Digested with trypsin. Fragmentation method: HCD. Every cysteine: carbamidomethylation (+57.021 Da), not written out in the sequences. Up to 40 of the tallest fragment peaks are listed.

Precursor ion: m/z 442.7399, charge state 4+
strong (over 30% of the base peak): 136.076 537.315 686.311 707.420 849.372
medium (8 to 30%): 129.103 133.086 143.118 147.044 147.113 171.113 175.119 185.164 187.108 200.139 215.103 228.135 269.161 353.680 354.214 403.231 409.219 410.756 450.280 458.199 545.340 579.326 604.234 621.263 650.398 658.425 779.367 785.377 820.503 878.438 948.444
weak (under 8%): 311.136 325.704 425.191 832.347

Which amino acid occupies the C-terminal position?
The residue is lysine (K).

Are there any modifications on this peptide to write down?
No modification to report.

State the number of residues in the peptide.
15 residues.

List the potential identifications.
YGREDLDVLGLSFRK
Confidence: 99%

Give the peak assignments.
136.076 immonium Y, 707.420 y6, 537.315 y4, 849.372 b7, 187.108 internal DV-CO, 621.263 b5, 820.503 y7, 410.756 y7 2+, 458.199 internal GRED, 354.214 y6 2+, 143.118 internal LG-CO, 948.444 b8, 650.398 y5, 129.103 y1-H2O, 604.234 b5-NH3, 147.113 y1, 215.103 internal DV, 450.280 y3, 171.113 internal LG, 269.161 y4 2+, 832.347 b7-NH3, 311.136 b5 2+, 425.191 b7 2+, 325.704 y5 2+

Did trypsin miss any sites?
The count is 2, after R3 and R14.

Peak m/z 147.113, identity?
What appears at m/z 147.113 is y1, namely the last residue (K), charge 1+.

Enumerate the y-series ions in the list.
y1, y3, y4, y5, y6 and y7.

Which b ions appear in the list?
b5, b7 and b8.